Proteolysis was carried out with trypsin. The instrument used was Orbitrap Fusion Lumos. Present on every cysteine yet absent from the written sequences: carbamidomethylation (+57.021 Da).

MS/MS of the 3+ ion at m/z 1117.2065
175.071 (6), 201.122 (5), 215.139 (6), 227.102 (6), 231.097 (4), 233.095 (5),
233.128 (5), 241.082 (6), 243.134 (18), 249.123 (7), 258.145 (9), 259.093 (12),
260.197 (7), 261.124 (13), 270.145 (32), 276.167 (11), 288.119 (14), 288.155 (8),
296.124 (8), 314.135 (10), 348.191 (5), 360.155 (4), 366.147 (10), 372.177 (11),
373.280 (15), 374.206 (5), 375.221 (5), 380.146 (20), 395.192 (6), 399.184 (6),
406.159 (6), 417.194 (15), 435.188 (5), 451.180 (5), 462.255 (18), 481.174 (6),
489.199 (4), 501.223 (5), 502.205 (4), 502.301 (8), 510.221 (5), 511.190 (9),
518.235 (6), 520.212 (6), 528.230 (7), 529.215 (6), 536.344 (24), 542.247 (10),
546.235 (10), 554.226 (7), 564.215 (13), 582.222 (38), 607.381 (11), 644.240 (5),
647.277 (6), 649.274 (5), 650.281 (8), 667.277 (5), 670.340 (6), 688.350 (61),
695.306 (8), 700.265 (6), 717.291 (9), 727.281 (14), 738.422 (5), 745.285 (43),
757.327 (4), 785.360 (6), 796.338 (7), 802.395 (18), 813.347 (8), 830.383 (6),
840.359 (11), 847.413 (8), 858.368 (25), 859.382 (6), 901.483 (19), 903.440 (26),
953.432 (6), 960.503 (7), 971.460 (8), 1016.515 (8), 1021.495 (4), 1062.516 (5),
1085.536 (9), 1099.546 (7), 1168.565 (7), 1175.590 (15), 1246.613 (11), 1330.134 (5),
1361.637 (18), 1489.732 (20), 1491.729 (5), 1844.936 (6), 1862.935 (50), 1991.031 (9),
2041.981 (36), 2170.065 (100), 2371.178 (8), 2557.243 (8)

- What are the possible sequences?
  1) SSLEEFTGETMFKPYIKDETITNPESVEK, 99%

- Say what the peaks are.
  {"175.071": "b2+", "258.145": "y2-H2O+", "270.145": "b3-H2O+", "288.119": "int(TGE)", "288.155": "b3+", "296.124": "int(PES-H2O)", "314.135": "int(PES)", "372.177": "int(LEE)", "374.206": "int(PYI)", "375.221": "y3+", "399.184": "b4-H2O+", "406.159": "int(EEF)", "417.194": "b4+", "435.188": "int(EFTG)", "462.255": "y4+", "502.301": "int(KPYI)", "528.230": "b5-H2O+", "542.247": "int(PESVE)", "546.235": "b5+", "670.340": "y6-H2O+", "688.350": "y6+", "785.360": "y7-NH3+", "802.395": "y7+", "903.440": "y8+", "1016.515": "y9+", "1246.613": "y11+", "1361.637": "y12+", "1489.732": "y13+", "1844.936": "y16-H2O+", "1862.935": "y16+", "1991.031": "y17+"}

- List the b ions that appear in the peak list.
  b2, b3, b4 and b5.

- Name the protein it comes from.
  2-oxoglutarate dehydrogenase, mitochondrial (g.20848, A0A1B6EUW2, Cuerna arida), residues 848 to 876; number of other genes with the same peptide: 1.